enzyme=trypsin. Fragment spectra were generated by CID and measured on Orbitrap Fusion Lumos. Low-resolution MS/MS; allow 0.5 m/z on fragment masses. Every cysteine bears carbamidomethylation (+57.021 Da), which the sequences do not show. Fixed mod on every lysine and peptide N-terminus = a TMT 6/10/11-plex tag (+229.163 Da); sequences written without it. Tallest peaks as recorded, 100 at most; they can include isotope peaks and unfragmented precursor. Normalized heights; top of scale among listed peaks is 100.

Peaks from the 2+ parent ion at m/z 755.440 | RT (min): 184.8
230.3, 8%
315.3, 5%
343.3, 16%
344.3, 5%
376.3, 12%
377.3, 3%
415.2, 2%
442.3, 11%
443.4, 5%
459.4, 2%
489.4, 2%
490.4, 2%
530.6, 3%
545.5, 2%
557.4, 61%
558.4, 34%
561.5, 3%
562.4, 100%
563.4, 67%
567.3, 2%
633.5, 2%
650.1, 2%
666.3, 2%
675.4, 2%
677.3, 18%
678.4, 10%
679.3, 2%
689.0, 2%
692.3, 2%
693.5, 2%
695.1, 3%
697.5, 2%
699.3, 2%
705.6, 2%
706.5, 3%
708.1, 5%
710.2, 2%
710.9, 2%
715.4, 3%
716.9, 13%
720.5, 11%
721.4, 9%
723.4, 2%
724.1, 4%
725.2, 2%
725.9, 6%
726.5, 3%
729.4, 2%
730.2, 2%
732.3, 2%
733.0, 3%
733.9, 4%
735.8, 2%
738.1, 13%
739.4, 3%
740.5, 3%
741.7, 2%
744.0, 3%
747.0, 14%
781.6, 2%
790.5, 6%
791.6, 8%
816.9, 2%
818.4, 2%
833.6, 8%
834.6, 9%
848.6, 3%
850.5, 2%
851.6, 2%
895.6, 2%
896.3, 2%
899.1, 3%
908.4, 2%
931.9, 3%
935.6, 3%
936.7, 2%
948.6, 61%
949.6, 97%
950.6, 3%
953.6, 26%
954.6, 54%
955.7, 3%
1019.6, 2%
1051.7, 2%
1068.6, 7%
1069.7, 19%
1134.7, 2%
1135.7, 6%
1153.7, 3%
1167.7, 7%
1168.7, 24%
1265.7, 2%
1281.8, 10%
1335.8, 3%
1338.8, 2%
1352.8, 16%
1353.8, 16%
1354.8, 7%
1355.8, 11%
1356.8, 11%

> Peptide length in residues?
Residues: 8.

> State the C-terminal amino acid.
It is lysine (K).

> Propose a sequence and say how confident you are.
LVDYIDWK
Assignment confidence: confident
Alternative assignments: n/a

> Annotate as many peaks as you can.
376.3	y1
562.4	y2
677.3	y3
790.5	y4
953.6	y5
1068.6	y6
1167.7	y7
343.3	b1
442.3	b2
557.4	b3
720.5	b4
833.6	b5
948.6	b6
1134.7	b7
935.6	y5-H2O
315.3	a1
377.3	y1 iso1

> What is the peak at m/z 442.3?
mz=442.3; ion=b2; description=the first 2 residues (LV), charge 1+

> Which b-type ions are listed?
b1, b2, b3, b4, b5, b6 and b7.

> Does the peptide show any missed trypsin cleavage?
No, none.